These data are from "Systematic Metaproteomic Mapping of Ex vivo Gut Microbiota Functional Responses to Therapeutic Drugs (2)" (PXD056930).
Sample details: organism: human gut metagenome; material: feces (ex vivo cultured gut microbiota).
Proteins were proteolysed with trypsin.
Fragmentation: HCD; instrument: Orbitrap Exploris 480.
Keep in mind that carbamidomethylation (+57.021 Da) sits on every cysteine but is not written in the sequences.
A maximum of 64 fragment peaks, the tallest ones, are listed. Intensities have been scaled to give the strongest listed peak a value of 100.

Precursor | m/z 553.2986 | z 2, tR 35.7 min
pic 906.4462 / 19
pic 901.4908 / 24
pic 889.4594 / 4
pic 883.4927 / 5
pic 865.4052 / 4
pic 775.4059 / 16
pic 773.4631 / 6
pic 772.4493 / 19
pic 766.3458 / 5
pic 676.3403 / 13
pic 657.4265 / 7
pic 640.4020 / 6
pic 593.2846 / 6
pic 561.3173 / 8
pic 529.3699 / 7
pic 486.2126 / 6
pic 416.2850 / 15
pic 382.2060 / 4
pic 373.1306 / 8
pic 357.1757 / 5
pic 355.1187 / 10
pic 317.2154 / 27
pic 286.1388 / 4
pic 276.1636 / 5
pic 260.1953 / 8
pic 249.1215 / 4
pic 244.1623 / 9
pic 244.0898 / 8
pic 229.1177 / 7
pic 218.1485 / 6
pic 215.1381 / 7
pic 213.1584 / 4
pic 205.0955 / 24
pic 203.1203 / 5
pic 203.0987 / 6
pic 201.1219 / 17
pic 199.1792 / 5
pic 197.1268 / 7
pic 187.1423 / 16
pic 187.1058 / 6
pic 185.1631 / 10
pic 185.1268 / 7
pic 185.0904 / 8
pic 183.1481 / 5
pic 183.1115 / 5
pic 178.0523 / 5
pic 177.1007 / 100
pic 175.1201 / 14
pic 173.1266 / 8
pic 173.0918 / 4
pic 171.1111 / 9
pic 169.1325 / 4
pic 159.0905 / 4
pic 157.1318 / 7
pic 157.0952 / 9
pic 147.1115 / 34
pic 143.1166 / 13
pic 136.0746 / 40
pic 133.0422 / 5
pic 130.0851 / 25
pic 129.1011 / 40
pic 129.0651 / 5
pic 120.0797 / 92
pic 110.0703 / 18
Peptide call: GFEDQLVGLK
Confidence: secure
Modified residues: none
Monoisotopic mass: 1104.5815 Da
Cleavages seen: 8 of 9
Precursor neutral mass: 1104.583 Da
Termini: one end was not made by the enzyme
Residues the ladder does not order: G1-F2
Fragment annotation:
imm(F): 120.08
y_1-H2O: 129.10
y_1-NH3: 130.09
internal GL-CO: 143.12
y_1: 147.11
internal VG: 157.10
internal GL: 171.11
a_2: 177.10
internal LV-CO: 185.16
b_2: 205.10
internal LV: 213.16
internal DQ: 244.09
y_2: 260.20
y_3: 317.22
internal DQL: 357.18
internal EDQ: 373.13
y_4: 416.29
internal EDQL: 486.21
y_5: 529.37
y_6-NH3: 640.40
y_6: 657.43
y_7: 772.45
y_8: 901.49